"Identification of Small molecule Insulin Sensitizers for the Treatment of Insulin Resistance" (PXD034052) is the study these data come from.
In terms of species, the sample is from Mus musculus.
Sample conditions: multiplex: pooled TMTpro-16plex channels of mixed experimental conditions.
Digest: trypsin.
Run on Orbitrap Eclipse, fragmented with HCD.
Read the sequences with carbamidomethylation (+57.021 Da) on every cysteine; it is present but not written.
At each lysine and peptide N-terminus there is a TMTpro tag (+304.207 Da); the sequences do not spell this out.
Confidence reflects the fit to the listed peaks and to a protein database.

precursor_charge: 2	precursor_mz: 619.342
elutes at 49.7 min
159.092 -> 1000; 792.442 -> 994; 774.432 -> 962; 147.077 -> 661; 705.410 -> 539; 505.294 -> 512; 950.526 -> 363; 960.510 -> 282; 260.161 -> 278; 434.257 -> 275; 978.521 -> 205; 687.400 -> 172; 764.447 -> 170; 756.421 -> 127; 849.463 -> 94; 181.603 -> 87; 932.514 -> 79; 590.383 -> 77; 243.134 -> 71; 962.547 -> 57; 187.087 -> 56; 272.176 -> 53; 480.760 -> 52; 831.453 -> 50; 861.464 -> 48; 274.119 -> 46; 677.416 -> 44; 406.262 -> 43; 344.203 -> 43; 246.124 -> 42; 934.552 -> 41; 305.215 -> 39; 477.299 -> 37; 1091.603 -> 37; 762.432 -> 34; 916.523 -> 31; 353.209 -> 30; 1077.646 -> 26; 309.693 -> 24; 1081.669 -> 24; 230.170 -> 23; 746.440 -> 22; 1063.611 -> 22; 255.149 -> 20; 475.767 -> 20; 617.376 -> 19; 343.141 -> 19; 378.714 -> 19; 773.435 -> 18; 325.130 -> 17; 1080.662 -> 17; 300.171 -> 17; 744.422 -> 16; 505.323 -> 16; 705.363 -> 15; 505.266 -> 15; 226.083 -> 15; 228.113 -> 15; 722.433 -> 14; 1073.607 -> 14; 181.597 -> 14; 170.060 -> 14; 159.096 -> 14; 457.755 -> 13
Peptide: EALSSWLQ
How sure: secure, 99%
Modifications: only the fixed ones | Formula: C50[13C]7H89N11[15N]2O17 | Explained intensity: 85% | Bonds covered: 6 of 7 | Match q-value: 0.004 | Neutral mass: 1236.669 Da | Peptide ends: one end was not made by the enzyme | Residues whose order the peaks leave open: L3-S4
Labelled peaks:
159.092 -> 1000 [immonium W]; 792.442 -> 994 [b(5)]; 774.432 -> 962 [b(5)-H2O]; 147.077 -> 661 [y(1)]; 705.410 -> 539 [b(4)]; 505.294 -> 512 [b(2)]; 950.526 -> 363 [a(6)]; 960.510 -> 282 [b(6)-H2O]; 260.161 -> 278 [y(2)]; 434.257 -> 275 [b(1)]; 978.521 -> 205 [b(6)]; 687.400 -> 172 [b(4)-H2O]; 764.447 -> 170 [a(5)]; 756.421 -> 127 [unknown]; 849.463 -> 94 [unknown]; 181.603 -> 87 [unknown]; 932.514 -> 79 [unknown]; 590.383 -> 77 [a(3)]; 243.134 -> 71 [y(2)-NH3]; 962.547 -> 57 [unknown]; 187.087 -> 56 [unknown]; 272.176 -> 53 [WL-CO internal]; 480.760 -> 52 [unknown]; 831.453 -> 50 [unknown]; 861.464 -> 48 [unknown]; 274.119 -> 46 [SW internal]; 677.416 -> 44 [a(4)]; 406.262 -> 43 [a(1)]; 344.203 -> 43 [unknown]; 246.124 -> 42 [SW-CO internal]; 934.552 -> 41 [unknown]; 305.215 -> 39 [tag ion]; 477.299 -> 37 [a(2)]; 1091.603 -> 37 [b(7)]; 762.432 -> 34 [unknown]; 916.523 -> 31 [unknown]; 353.209 -> 30 [unknown]; 1077.646 -> 26 [unknown]; 309.693 -> 24 [unknown]; 1081.669 -> 24 [unknown]; 230.170 -> 23 [unknown]; 746.440 -> 22 [unknown]; 1063.611 -> 22 [a(7)]; 255.149 -> 20 [unknown]; 475.767 -> 20 [unknown]; 617.376 -> 19 [unknown]; 343.141 -> 19 [unknown]; 378.714 -> 19 [unknown]; 773.435 -> 18 [unknown]; 325.130 -> 17 [unknown]; 1080.662 -> 17 [unknown]; 300.171 -> 17 [WL internal]; 744.422 -> 16 [unknown]; 505.323 -> 16 [unknown]; 705.363 -> 15 [unknown]; 505.266 -> 15 [unknown]; 226.083 -> 15 [unknown]; 228.113 -> 15 [unknown]; 722.433 -> 14 [unknown]; 1073.607 -> 14 [unknown]; 181.597 -> 14 [unknown]; 170.060 -> 14 [unknown]; 159.096 -> 14 [unknown]; 457.755 -> 13 [unknown]